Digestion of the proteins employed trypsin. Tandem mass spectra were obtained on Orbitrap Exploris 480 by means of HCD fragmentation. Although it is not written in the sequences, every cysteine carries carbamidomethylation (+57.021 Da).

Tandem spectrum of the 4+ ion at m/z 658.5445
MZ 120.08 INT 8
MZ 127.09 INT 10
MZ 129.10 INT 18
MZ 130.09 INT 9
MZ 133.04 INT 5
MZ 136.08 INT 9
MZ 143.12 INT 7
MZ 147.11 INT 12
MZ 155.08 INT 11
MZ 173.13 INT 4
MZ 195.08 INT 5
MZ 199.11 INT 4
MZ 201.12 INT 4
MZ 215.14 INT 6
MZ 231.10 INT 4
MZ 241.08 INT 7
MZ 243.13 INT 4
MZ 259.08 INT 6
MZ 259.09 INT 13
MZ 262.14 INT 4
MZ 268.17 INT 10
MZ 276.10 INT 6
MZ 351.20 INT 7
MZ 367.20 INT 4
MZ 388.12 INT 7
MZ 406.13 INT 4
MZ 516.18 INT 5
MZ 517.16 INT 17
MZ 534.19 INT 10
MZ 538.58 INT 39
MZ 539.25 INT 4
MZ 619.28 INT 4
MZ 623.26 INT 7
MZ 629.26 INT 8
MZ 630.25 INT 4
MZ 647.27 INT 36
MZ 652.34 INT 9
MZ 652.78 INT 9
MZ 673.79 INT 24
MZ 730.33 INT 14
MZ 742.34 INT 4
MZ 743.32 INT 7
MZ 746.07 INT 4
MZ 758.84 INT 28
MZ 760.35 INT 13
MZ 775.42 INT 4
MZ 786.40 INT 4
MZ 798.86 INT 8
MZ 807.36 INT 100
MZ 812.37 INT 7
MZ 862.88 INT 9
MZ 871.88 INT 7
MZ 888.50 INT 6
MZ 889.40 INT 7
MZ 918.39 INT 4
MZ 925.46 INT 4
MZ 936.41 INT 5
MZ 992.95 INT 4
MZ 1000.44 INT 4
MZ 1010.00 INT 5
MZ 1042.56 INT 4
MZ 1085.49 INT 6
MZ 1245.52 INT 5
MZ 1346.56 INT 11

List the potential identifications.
{"QM[Oxidation]EELIEEPGLTCCICREGYK": "firm, 99%"}

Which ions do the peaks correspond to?
147.11 = y1, 367.20 = y3, 652.34 = y5, 812.37 = y6, 925.46 = y7, 1085.49 = y8, 1245.52 = y9, 623.26 = y9^2, 1346.56 = y10, 673.79 = y10^2, 730.33 = y11^2, 758.84 = y12^2, 807.36 = y13^2, 538.58 = y13^3, 871.88 = y14^2, 936.41 = y15^2, 992.95 = y16^2, 276.10 = b2, 534.19 = b4, 647.27 = b5, 760.35 = b6, 889.40 = b7, 129.10 = y1-18, 130.09 = y1-17, 798.86 = y13-17^2, 862.88 = y14-18^2, 259.08 = b2-17, 388.12 = b3-17, 516.18 = b4-18, 517.16 = b4-17, 629.26 = b5-18, 630.25 = b5-17, 742.34 = b6-18, 127.09 = internal-PG-28, 155.08 = internal-PG, 215.14 = internal-LT, 231.10 = internal-EE-28, 241.08 = internal-EE-18, 243.13 = internal-EL, 259.09 = internal-EE, 268.17 = internal-PGL, 406.13 = internal-M[Oxidation]EE, 133.04 = immonium C(cam), 136.08 = immonium Y